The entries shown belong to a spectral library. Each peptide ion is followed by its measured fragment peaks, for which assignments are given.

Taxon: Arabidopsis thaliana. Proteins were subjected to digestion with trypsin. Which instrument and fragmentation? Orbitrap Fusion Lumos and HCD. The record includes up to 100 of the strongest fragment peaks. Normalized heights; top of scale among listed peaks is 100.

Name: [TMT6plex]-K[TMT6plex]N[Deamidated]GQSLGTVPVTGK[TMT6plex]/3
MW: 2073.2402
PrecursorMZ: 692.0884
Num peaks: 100
110.071 4
169.134 9 int. VP-CO
175.119 2
178.307 5
178.317 2
197.129 7 int. VP
230.171 19 intact tag
248.181 4
257.171 4
272.172 3
294.219 2 b1(2+)
300.688 4
303.224 6
315.740 4
351.231 4
351.732 47 b2(2+)
356.733 3 y5-H2O(2+)
361.725 3
365.738 9 y5(2+)
376.277 17 y1
393.235 3
429.267 2
430.274 2
433.298 14 y2
444.273 3 b4(2+)
473.792 3
478.784 2 b5-H2O(2+)
482.297 3
487.789 8 b5(2+)
492.303 2
493.307 3
513.336 7
530.333 8
533.344 2
534.346 40 y3
544.331 13 b6(2+)
558.310 12
566.778 2
567.278 4
572.341 4
572.842 19 b7(2+)
579.355 2
585.383 4
587.429 5 b1
600.367 10
600.856 3
601.358 13
606.347 4
607.349 12
609.368 18
613.859 3
614.360 32 b8-H2O(2+)
622.866 5
623.366 53 b8(2+)
629.385 3
633.415 13 y4
649.897 4
650.888 4
657.378 21
658.902 15
663.894 17 b9-H2O(2+)
671.405 3
672.404 5
672.900 29 b9(2+)
683.391 2
685.704 3
686.088 3 parent-H2O(3+)
702.457 12 b2
722.441 6
729.465 4
730.468 100 y5
758.437 3
770.462 8
827.484 16
829.535 4 y6
835.525 3
873.465 2
874.468 2
901.457 3
930.585 2 y7
940.568 3
941.572 4
959.064 5
959.565 8
987.605 6 y8
1045.513 3
1132.543 6
1133.547 8
1144.674 3 b7
1200.657 2
1217.718 2
1225.669 2
1226.685 3
1227.701 5
1245.721 7 b8
1303.648 3
1316.795 3 a9
1344.789 7 b9
1372.801 6 y12
1958.056 3
Match confidence: near certain, 99%

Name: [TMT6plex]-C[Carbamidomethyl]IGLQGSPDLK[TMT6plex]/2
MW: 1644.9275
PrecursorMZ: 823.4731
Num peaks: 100
110.071 3
114.972 1
115.562 1
119.060 1
122.439 1
122.612 1
136.076 3
138.055 3
138.973 1
160.920 2
165.421 2
173.150 4
175.119 6
175.156 4
178.300 3
178.306 12
178.316 9
178.322 2
188.160 3
197.246 2
213.087 3 int. PD
220.799 2
229.167 3
230.170 82 intact tag
231.016 2
234.300 2
248.181 6
299.192 2
302.097 2
317.201 3
345.198 2
351.225 2
362.207 19 a1
376.276 50 y1
389.199 3
390.201 76 b1
390.223 2
475.291 16 a2
488.359 7
489.361 100 y2
489.402 4
503.286 27 b2
506.524 2
544.317 2
560.307 41 b3
587.367 2
604.388 7 y3
620.327 2
645.396 17 a4
672.403 2
673.392 38 b4
690.417 7
693.985 2
700.440 3
701.385 2
701.441 64 y4
716.688 3
718.383 3
731.421 3
759.401 9
773.454 8 a5
777.966 3
788.472 15 y5
800.456 3
801.450 50 b5
808.467 3
813.956 4
814.467 19 parent-H2O(2+)
814.961 22 parent-NH3(2+)
834.386 4
844.497 2
845.495 49 y6
857.471 3
858.472 18 b6
911.538 3
917.508 16 a7
927.495 4 b7-H2O
945.503 39 b7
955.534 6 y7-H2O
956.526 16 y7-NH3
972.340 2
973.553 21 y7
1086.634 9 y8
1107.656 2
1140.570 3
1143.657 36 y9
1152.616 2
1157.583 64 b9
1242.656 4
1256.743 22 y10
1270.664 9 b10
1331.676 3
1416.770 15
1453.755 3
1458.766 3
1470.780 9
1472.808 3
1486.796 3
1487.802 28
1488.808 63
Match confidence: near certain, 99%

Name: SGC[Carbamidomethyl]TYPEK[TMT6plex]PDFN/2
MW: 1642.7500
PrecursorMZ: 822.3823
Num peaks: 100
119.505 3
120.081 3 Imm-F
133.043 19 Imm-C(cam)
133.061 3 y1
136.076 6 Imm-Y
138.055 17
145.061 10 b2
148.632 6
148.640 10
148.650 11
148.659 7
148.667 4
153.066 3
162.087 5
168.065 7
171.076 8
173.149 3
175.119 4
178.309 20
185.092 4
186.076 5
204.087 19
210.087 3
213.087 15
214.082 8
230.170 55 intact tag
234.090 4
237.123 7
244.075 4
248.181 11
263.103 8 y2-NH3
271.104 3
277.096 4 a3
279.110 4
280.129 13 y2
287.135 3
288.133 3
292.684 3
297.119 34
305.091 12 b3
313.245 4
315.130 22
330.271 5
332.125 4
334.140 3
344.213 3
360.156 8 int. PDF
376.277 12
388.129 10 b4-H2O
406.140 4 b4
408.189 3
415.162 5
423.133 12
426.198 3
432.187 6
433.172 6
460.183 8
475.182 4 y4-NH3
487.309 6
492.210 16 y4
506.171 4
515.304 12
538.286 9 y7(2+)
551.192 6 b5-H2O
556.366 12
566.353 3 int. PEK[TMT6plex]-H2O
570.346 4 int. K[TMT6plex]PD
579.332 4
583.358 4
584.362 49 int. PEK[TMT6plex]
584.413 4
593.904 3
633.868 3
650.371 9
721.446 3
733.409 4
747.425 9 int. YPEK[TMT6plex]
751.419 10
778.434 4
796.441 37 int. PEK[TMT6plex]PD
804.470 5
813.462 4
832.443 7 y5-NH3
848.470 7
849.469 20 y5
915.514 6
943.510 12 int. PEK[TMT6plex]PDF
959.503 3
961.498 3
978.510 8 y6
1057.545 4 y7-H2O
1058.539 33 y7-NH3
1074.564 5
1075.563 100 y7
1106.568 3
1124.562 5 a8
1152.557 6 b8
1221.604 4 y8-NH3
1238.628 7 y8
1489.775 3
Match confidence: near certain, 99%

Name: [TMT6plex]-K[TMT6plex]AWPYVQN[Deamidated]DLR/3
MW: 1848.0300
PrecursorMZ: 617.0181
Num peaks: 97
110.071 8
116.070 2
120.081 4
131.844 2
133.043 4
136.076 7 Imm-Y
140.840 2
156.113 2
157.062 3
157.133 5
166.534 2
171.521 3
172.097 6
175.119 17 y1
175.156 5
176.534 2
178.308 47
178.317 10
178.787 2
200.092 10
230.170 27 intact tag
233.130 3 int. PY-CO
243.134 3
261.123 4 int. PY
271.129 15
271.178 4 y2-NH3
280.220 4
288.203 100 y2
294.218 9 b1(2+)
301.208 5
315.739 13
329.737 22 b2(2+)
343.257 4
358.229 4
359.121 4 int. QN[Deamidated]D
376.277 37
384.212 3
403.231 22 y3
404.558 3
408.780 44
414.292 5
422.276 4
422.777 48 b3(2+)
433.107 3
436.572 4
459.270 6
463.307 5
471.309 7
473.768 3
503.304 7
504.306 14
507.318 8
518.257 7 y4
538.838 10
550.339 4
552.836 33 b5(2+)
559.347 3
563.282 5
585.365 4
587.431 5 b1
588.371 4
589.322 4
589.396 4
602.369 18 b6(2+)
605.829 6
610.884 5
638.372 5
645.448 6
649.310 4
654.349 5
658.464 6 b2
666.399 12 b7(2+)
685.392 4
699.380 7
720.345 7
723.914 12 b8(2+)
745.384 6 y6
764.914 5
781.427 35 b9(2+)
816.553 8 a3
831.377 4
832.453 5
844.548 12 b3
845.957 4
846.461 14
849.390 10
870.367 4
890.470 8
908.450 9 y7
1005.503 29 y8
1075.670 5
1076.655 5
1077.682 11
1104.662 5 b5
1263.627 4
1406.718 3
1589.277 4
Match confidence: near certain, 99%

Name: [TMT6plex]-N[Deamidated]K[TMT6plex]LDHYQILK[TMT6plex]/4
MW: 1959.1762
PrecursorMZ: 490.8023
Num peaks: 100
110.072 15 Imm-H
120.081 5
136.076 42 Imm-Y
166.087 2
175.119 3
175.157 2
178.309 12
181.098 4
183.113 2
185.129 2
197.129 2
214.155 2
230.171 26 intact tag
237.168 3
248.181 4
254.150 2
275.103 2
292.130 6 int. YQ
315.259 2
330.271 2
343.255 7
345.198 3 b1
346.882 2
347.216 6
348.679 2
351.731 2 b2(2+)
356.547 13 b5(3+)
356.751 3
359.213 7
375.274 2
376.248 2
376.277 63 y1
394.277 2
401.570 6
402.983 5
405.222 6
408.275 2 b3(2+)
410.902 5 b6(3+)
416.577 10
416.787 6
416.912 11
420.995 10
426.291 2
433.298 2
442.324 3
444.256 8
447.917 2
453.254 3
453.588 17 b7(3+)
461.763 2
465.286 7
465.788 100 b4(2+)
472.309 3
473.292 13
473.330 6
475.007 2
475.345 3
476.276 4
481.951 2
486.548 3 parent-NH3(4+)
486.799 2 parent-NH3(4+) 13C
488.359 2
499.345 2
500.804 2
512.322 5
520.320 16
525.312 6 b5-H2O(2+)
533.816 8
534.317 76 b5(2+)
541.392 2
559.974 2
571.365 7
601.352 2
601.440 2
601.851 8
602.445 30 y3
603.401 2
614.371 3
615.352 2
615.849 22 b6(2+)
625.011 2
625.359 3
636.428 2
659.357 3
663.855 7
665.880 2
679.376 2
679.878 12 b7(2+)
712.494 2 y4-H2O
713.476 11 y4-NH3
730.503 12 y4
745.372 6
751.461 2
788.411 2
816.414 2
822.486 2
823.489 4
826.495 2
893.567 2 y5
930.564 5 b4
Match confidence: near certain, 99%